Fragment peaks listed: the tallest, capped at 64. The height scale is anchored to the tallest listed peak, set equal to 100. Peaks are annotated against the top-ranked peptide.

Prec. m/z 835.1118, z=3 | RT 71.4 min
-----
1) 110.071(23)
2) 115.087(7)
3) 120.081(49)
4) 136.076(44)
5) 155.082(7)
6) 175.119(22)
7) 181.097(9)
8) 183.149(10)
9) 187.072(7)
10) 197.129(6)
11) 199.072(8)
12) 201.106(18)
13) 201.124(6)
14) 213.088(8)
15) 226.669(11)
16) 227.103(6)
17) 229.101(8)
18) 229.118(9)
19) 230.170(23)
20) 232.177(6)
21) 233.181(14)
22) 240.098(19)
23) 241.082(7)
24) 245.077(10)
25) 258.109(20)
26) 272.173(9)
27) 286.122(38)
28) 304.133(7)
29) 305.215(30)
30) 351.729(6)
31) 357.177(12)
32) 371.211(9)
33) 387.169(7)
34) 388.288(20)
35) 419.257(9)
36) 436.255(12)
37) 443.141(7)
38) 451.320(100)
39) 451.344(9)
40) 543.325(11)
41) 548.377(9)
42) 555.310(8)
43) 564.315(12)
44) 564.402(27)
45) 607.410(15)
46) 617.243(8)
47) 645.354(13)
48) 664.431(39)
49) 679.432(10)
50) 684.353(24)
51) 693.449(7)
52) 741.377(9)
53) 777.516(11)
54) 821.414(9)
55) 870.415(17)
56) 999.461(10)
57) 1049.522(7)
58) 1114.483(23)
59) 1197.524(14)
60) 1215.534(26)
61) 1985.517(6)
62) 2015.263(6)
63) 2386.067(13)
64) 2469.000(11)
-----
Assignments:
Y immonium: 136.076
internal-PMG: 286.122
cleaved tag: 305.215
internal-TPMG: 387.169
y1+: 451.320
b2+: 555.310
y3+: 607.410
y4+: 664.431
b3+: 684.353
b4+: 741.377
y5+: 777.516
b5+: 870.415
b6+: 999.461
b7+: 1114.483
b8-H2O+: 1197.524
b8+: 1215.534
Hits: {"(+304.21)-SYEGEEDTPMGLLLGGVK(+304.21)": "almost certain, 99%"}
Formula: C98[13C]14H181N21[15N]4O36S | Mass error: -1.5 ppm | Intensity explained: 42% | Bonds covered: 11 of 17 | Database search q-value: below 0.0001 | Protein's organism: Homo sapiens | Measured neutral mass: 2502.314 Da

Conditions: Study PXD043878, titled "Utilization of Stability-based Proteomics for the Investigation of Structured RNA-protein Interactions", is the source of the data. The sample was taken from Homo sapiens. Recorded for this sample: strain: LNCaP; material: nuclear lysate. For digestion, trypsin was used. Instrument used: Orbitrap Exploris 480. Fragmentation used: HCD.